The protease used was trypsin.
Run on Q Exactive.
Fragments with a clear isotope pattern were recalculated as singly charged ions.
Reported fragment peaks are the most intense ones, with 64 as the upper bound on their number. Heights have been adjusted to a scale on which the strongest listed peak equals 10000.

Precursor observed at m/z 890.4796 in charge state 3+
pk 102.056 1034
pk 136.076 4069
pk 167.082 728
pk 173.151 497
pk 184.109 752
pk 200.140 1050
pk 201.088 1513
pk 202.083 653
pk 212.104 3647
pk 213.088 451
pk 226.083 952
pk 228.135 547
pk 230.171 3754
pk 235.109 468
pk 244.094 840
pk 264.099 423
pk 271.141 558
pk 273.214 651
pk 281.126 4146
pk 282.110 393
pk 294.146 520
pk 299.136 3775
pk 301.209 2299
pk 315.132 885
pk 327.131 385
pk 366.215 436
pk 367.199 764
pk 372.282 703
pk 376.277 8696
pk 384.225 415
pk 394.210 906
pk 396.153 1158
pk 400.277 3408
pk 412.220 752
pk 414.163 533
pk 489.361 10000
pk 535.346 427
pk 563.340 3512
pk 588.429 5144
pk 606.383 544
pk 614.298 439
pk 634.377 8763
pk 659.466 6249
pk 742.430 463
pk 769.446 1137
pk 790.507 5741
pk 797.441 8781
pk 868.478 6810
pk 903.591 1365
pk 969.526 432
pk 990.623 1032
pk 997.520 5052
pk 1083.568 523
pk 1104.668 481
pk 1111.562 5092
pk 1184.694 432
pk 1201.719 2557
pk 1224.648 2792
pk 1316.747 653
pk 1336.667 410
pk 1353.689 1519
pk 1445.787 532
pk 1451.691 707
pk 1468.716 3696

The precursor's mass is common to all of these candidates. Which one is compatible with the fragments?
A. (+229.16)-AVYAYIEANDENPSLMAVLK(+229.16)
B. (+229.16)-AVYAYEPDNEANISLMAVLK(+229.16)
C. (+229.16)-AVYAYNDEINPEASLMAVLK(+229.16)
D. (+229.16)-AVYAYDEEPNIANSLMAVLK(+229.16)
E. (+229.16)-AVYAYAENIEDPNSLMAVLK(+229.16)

E, sequence (+229.16)-AVYAYAENIEDPNSLMAVLK(+229.16).

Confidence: near certain, 99%
Labelled peaks: 102.056 [imm(E)]; 136.076 [imm(Y)]; 184.109 [internal PN-CO]; 200.140 [internal NI-CO]; 201.088 [internal AE]; 202.083 [internal NS]; 212.104 [internal PN]; 213.088 [internal DP]; 226.083 [internal EN-H2O]; 228.135 [internal NI]; 230.171 [tag ion]; 235.109 [internal YA]; 244.094 [internal EN]; 273.214 [a1]; 281.126 [internal PNS-H2O]; 299.136 [internal PNS]; 301.209 [b1]; 315.132 [internal AEN]; 327.131 [internal DPN]; 372.282 [a2]; 376.277 [y1]; 400.277 [b2]; 412.220 [internal PNSL]; 414.163 [internal DPNS]; 489.361 [y2]; 535.346 [a3]; 563.340 [b3]; 588.429 [y3]; 606.383 [a4]; 614.298 [internal PNSLMA]; 634.377 [b4]; 659.466 [y4]; 769.446 [a5]; 790.507 [y5]; 797.441 [b5]; 868.478 [b6]; 903.591 [y6]; 969.526 [a7]; 990.623 [y7]; 997.520 [b7]; 1083.568 [a8]; 1104.668 [y8]; 1111.562 [b8]; 1184.694 [y9-NH3]; 1201.719 [y9]; 1224.648 [b9]; 1316.747 [y10]; 1336.667 [b10-NH3]; 1353.689 [b10]; 1445.787 [y11]; 1451.691 [b11-NH3]; 1468.716 [b11]